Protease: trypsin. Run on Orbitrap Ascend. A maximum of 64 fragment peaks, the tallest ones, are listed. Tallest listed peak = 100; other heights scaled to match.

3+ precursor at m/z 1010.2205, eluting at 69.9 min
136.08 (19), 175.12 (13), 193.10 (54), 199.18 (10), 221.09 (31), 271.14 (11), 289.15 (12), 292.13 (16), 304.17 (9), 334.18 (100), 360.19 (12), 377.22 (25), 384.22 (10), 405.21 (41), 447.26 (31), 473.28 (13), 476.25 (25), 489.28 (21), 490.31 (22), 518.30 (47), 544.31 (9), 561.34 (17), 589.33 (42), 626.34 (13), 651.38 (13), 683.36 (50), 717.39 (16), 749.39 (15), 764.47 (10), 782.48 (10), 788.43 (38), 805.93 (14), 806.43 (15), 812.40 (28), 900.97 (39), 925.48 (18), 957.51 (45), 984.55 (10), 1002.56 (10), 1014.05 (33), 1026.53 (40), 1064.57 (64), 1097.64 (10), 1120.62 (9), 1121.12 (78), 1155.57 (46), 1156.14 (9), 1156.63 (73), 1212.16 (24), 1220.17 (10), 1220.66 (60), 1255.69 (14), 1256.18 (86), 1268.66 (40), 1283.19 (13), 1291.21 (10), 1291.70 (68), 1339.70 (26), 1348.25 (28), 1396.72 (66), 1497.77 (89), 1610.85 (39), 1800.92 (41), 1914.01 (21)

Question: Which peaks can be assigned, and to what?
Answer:
175.12	y1+
489.28	y4+
626.34	y5+
683.36	y6+
812.40	y7+
925.48	y8+
1026.53	y9+
1155.57	y10+
1268.66	y11+
1339.70	y12+
1396.72	y13+
1497.77	y14+
749.39	y14++
1610.85	y15+
805.93	y15++
1800.92	y16+
900.97	y16++
1914.01	y17+
957.51	y17++
1014.05	y18++
1064.57	y19++
1121.12	y20++
1156.63	y21++
1220.66	y22++
1256.18	y23++
1291.70	y24++
1348.25	y25++
221.09	b2+
334.18	b3+
447.26	b4+
518.30	b5+
589.33	b6+
717.39	b7+
788.43	b8+
1002.56	b10+
1212.16	y22-NH3++
1283.19	y24-NH3++
984.55	b10-H2O+
1097.64	b11-H2O+
193.10	a2+
490.31	a5+
561.34	a6+
271.14	internal AAQ
304.17	internal LW[+3.9949]
384.22	internal LAAQ
405.21	internal W[+3.9949]LT
136.08	Y immonium
806.43	y15++ iso1

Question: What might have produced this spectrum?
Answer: GYILAAQALTLLW[+3.9949]LTGALETLEGHSNLR
Certainty: highly likely, 90%

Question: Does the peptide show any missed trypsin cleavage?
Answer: There are none.

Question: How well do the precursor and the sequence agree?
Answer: m/z (calc) = 1010.2204; error = +0.1 ppm.